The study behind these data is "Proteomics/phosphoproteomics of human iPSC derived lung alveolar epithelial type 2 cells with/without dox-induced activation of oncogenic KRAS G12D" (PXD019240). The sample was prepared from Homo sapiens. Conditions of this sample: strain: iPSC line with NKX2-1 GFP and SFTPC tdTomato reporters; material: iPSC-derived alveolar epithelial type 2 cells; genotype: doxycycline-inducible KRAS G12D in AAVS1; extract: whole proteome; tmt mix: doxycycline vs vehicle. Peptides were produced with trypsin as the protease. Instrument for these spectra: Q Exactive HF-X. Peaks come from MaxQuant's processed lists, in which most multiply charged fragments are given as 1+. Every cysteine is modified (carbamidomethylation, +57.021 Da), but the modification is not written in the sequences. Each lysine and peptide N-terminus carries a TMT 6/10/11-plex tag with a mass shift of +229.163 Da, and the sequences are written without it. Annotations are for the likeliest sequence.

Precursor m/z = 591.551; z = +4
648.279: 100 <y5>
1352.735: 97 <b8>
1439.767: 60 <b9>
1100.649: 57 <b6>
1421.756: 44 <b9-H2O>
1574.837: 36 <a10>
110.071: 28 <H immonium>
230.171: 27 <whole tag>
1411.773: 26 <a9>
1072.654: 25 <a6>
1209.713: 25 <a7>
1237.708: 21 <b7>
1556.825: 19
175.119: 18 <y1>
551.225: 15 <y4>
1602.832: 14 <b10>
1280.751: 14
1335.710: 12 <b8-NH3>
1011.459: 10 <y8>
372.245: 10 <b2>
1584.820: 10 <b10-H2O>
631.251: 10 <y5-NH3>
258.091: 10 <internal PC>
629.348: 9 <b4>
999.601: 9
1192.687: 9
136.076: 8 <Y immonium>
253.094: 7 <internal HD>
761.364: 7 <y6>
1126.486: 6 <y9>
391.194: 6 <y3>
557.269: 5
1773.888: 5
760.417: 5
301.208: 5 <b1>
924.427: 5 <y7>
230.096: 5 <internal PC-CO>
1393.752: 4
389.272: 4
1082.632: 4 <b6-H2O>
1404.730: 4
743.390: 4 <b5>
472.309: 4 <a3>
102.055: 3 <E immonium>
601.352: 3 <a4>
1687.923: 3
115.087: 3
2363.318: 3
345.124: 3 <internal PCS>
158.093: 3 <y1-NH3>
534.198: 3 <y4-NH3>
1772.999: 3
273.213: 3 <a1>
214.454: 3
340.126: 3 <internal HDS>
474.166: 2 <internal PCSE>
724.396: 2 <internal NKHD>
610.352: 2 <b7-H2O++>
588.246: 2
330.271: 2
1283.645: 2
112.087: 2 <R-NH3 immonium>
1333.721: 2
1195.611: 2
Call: AAQENKHDSYIPCSER (confidence 99%)
Modified residues: only the fixed ones
Protein match: ARF GTPase-activating protein GIT2 (GIT2, Q14161)
Taxon: Homo sapiens
Measured neutral mass: 2362.175 Da